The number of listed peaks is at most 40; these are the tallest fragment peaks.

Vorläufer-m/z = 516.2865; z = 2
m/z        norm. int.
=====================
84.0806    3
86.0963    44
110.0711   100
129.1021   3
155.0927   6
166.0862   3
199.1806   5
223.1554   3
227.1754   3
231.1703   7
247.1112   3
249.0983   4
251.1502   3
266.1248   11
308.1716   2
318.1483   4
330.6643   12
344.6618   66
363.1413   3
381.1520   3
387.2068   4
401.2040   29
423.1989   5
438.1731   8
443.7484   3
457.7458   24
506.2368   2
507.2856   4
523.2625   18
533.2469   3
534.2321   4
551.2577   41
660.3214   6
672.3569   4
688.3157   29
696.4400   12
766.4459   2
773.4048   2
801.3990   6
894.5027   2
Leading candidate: HQDGIHILV
Match probability: 99%
Alternatives: -
Molecular formula: C46H74N14O13
Precursor mass error: +2.4 ppm
Matched intensity: 87%
Backbone bonds with an ion: 8 of 8
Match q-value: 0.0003
Protein: UDP-N-acetylglucosamine--peptide N-acetylglucosaminyltransferase 110 kDa subunit (OGT, O15294)
Measured neutral mass: 1030.558 Da
Stretches of unproven order: none
Annotation:
| m/z | ion |
|---|---|
| 86.0963 | imm. L/I |
| 110.0711 | imm. H |
| 199.1806 | int IL-CO |
| 223.1554 | int IH-CO |
| 227.1754 | int IL |
| 231.1703 | y2 |
| 249.0983 | b2-NH3 |
| 251.1502 | int IH |
| 266.1248 | b2 |
| 308.1716 | int GIH |
| 344.6618 | b6^2 |
| 363.1413 | b3-H2O |
| 381.1520 | b3 |
| 401.2040 | b7^2 |
| 423.1989 | int DGIH |
| 438.1731 | b4 |
| 457.7458 | b8^2 |
| 523.2625 | a5 |
| 533.2469 | b5-H2O |
| 534.2321 | b5-NH3 |
| 551.2577 | b5 |
| 660.3214 | a6 |
| 688.3157 | b6 |
| 766.4459 | y7 |
| 773.4048 | a7 |
| 801.3990 | b7 |
| 894.5027 | y8 |

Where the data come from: Sample organism: Homo sapiens. Conditions of this sample: run type: fraction series; strain: SK-N-MC expressing HLA-A*02:01; material: cells; health: Ewing sarcoma; treatment: interferon gamma; dose: 100 IU/mL; time: 24 h; extract: HLA class I peptides (bb7.2 immunoprecipitation); fraction: 2. Data were acquired on peptides that had not been treated with a protease. The mass spectrometer used was Orbitrap Fusion, with HCD as the fragmentation method.